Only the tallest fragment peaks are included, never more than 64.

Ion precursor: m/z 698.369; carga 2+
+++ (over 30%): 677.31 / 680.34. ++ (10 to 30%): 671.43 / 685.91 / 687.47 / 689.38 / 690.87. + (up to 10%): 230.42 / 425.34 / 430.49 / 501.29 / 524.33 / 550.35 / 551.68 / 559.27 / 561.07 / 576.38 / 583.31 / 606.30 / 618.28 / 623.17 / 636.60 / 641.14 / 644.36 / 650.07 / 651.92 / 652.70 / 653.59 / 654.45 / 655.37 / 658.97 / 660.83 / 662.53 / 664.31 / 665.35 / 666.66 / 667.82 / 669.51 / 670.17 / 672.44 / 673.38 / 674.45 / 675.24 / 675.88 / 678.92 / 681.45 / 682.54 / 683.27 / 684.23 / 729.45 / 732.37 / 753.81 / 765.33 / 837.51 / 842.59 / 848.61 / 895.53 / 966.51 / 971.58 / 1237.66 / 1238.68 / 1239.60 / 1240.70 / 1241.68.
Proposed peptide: (+229.16)-AEEK(+42.01)LESYR (prob. 0.90)
Mods: a TMT 6/10/11-plex tag on the N-terminus and acetylation on K4; Molecular formula: C58[13C]4H99N14[15N]O21; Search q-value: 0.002; From protein: G patch domain-containing protein 11 (GPATCH11, Q8N954); Location: 146-154; Precursor neutral mass: 1394.723 Da; Order not fixed by the main ion series: A1-E2, S7-R9
Fragment ions: 425.34 [y3], 430.49 [b2], 689.38 [p-H2O++], 729.45 [b4], 837.51 [y6], 842.59 [b5], 966.51 [y7], 971.58 [b6]

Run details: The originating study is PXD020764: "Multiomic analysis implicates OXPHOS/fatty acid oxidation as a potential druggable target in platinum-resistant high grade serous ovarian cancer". The sample was obtained from Homo sapiens. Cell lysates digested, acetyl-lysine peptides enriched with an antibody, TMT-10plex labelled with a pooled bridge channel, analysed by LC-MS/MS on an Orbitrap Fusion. Recorded for this sample: material: cells; health: high grade serous ovarian cancer; extract: acetyl-lysine peptide enrichment (acetylome); multiplexed conditions: cell line pairs (platinum-sensitive and resistant), carboplatin 8 h, 24 h or vehicle, plus bridge channel. Protein digestion was performed with trypsin. Acquisition: CID on Orbitrap Fusion. Fragment masses are of low resolution, good to about 0.5 m/z.